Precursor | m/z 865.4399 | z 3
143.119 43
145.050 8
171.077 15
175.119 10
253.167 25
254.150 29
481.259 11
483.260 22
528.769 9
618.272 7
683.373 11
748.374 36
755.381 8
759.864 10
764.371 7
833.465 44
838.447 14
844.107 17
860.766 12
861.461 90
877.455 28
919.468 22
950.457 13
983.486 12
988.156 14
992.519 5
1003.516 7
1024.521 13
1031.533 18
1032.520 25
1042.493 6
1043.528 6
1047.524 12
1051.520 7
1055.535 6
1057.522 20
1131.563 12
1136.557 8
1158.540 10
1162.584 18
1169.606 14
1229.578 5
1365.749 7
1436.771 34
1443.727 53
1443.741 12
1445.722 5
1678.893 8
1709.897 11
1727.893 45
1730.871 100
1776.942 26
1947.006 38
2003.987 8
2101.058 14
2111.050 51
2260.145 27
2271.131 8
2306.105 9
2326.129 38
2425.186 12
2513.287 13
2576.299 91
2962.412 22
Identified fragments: [(175.119, "y_1 +R"), (919.468, "y_8"), (528.769, "y_9++ +H"), (1169.606, "y_10 +I"), (1365.749, "y_12 +PV"), (683.373, "y_12++"), (1436.771, "y_13 +A"), (1162.584, "y_21++"), (483.260, "b_4"), (1043.528, "b_9"), (1158.540, "b_10 +D"), (1229.578, "b_11 +A"), (1047.524, "y_19-H2O++"), (2260.145, "y_21-CH4SO"), (2306.105, "y_21-H2O"), (253.167, "b_2-H2O"), (254.150, "b_2-NH3"), (844.107, "prec-CH4SO+++")]
Possible identities:
1. QK(me)PDGVFQEDAPVIHQEM(ox)IGGLR, probability 40%
Precursor neutral mass: 2593.298 Da

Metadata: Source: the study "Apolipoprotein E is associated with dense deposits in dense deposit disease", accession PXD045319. The sample was taken from Homo sapiens. Recorded for this sample: material: laser-microdissected glomeruli (FFPE kidney biopsy); clinical group: dense deposit disease. The protease here was trypsin.